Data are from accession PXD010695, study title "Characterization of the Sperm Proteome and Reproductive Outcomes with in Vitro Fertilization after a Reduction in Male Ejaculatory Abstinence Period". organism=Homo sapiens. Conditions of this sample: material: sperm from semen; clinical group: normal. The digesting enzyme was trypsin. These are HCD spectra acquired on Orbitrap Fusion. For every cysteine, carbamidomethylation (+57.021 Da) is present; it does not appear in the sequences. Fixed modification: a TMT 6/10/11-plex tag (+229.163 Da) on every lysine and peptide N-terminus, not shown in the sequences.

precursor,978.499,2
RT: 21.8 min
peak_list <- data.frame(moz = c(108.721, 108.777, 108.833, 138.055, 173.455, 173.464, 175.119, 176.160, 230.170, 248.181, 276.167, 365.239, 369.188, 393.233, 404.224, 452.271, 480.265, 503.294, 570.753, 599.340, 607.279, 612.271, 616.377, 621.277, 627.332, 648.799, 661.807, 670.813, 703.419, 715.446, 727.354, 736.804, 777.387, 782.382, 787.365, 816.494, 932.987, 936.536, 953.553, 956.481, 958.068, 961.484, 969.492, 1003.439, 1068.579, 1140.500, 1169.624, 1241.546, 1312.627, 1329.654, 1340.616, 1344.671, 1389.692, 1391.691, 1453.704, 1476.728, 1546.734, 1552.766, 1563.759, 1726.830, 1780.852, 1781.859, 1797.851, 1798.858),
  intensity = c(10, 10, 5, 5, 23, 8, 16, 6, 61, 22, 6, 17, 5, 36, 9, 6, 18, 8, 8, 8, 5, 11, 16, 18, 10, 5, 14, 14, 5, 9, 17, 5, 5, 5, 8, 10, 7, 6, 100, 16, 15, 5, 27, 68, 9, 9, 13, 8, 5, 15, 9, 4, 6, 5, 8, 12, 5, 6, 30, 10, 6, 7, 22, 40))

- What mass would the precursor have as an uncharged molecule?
  1954.983 Da, i.e. (m/z − 1.00728) × 2.

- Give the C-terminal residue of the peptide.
  The residue is arginine (R).

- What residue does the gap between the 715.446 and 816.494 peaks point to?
  Gap of 101.048 observed, consistent with residue mass 101.048 for threonine (T).

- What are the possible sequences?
  * YSFCTDHTVLVQTR (almost certain, 99%)

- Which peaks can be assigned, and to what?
  y1 = 175.12; y2 = 276.17; y3 = 404.22; y4 = 503.29; y5 = 616.38; y6 = 715.45; y7 = 816.49; y8 = 953.55; y9 = 1068.58; y10 = 1169.62; y11 = 1329.65; y12 = 1476.73; y13 = 1563.76; y13 2+ = 782.38; b1 = 393.23; b2 = 480.27; b3 = 627.33; b4 = 787.37; b6 = 1003.44; b7 = 1140.50; b7 2+ = 570.75; b8 = 1241.55; b8 2+ = 621.28; b9 = 1340.62; b9 2+ = 670.81; b10 = 1453.70; b10 2+ = 727.35; b11 = 1552.77; b13 = 1781.86; y11-NH3 = 1312.63; y13-NH3 = 1546.73; b8-H2O 2+ = 612.27; b9-H2O 2+ = 661.81; a1 = 365.24; a2 = 452.27; a3 = 599.34; p-H2O 2+ = 969.49; intact tag = 230.17

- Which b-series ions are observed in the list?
  b1, b2, b3, b4, b6, b7, b8, b9, b10, b11 and b13.

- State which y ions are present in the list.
  y1, y2, y3, y4, y5, y6, y7, y8, y9, y10, y11, y12 and y13.

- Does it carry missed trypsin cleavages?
  No missed cleavages.

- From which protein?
  Fibronectin (FN1, P02751), residues 398 to 411.